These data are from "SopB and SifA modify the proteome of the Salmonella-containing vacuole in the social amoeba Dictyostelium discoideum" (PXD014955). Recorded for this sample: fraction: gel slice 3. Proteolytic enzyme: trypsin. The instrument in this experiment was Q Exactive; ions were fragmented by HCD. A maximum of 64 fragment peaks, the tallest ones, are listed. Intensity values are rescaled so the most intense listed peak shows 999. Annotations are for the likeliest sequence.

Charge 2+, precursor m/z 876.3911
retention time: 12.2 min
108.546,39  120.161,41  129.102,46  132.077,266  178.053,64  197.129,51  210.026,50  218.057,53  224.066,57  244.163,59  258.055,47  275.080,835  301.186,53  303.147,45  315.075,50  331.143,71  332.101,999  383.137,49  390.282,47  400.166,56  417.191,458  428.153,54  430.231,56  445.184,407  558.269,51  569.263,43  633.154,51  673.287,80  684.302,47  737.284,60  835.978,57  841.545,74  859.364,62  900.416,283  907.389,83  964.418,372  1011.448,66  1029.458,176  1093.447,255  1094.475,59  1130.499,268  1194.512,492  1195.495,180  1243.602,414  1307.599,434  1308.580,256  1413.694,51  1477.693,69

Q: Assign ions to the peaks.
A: 244.163 y2 | 301.186 y3 | 430.231 y4 | 737.284 y6 | 907.389 y8 | 964.418 y9 | 1093.447 y10 | 1194.512 y11 | 1307.599 y12 | 1477.693 y14 | 275.080 b2 | 332.101 b3 | 445.184 b4 | 558.269 b5 | 129.102 y1-H2O | 900.416 y9-CH4SO | 1029.458 y10-CH4SO | 1413.694 y14-CH4SO | 258.055 b2-NH3 | 315.075 b3-NH3 | 428.153 b4-NH3 | 417.191 a4 | 218.057 internal C(+57.02)G | 331.143 internal C(+57.02)GI

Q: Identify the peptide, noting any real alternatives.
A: {"NC(+57.02)GILTEGGLC(+57.02)M(+15.99)EGPK": "99%"}

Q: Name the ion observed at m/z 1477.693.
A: The ion at m/z 1477.693 is y14, corresponding to the last 14 residues (GILTEGGLCMEGPK), charge 1+.

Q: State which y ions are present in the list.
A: y2, y3, y4, y6, y8, y9, y10, y11, y12 and y14.

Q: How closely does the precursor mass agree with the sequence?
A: Error -0.7 ppm vs. calculated m/z 876.3917.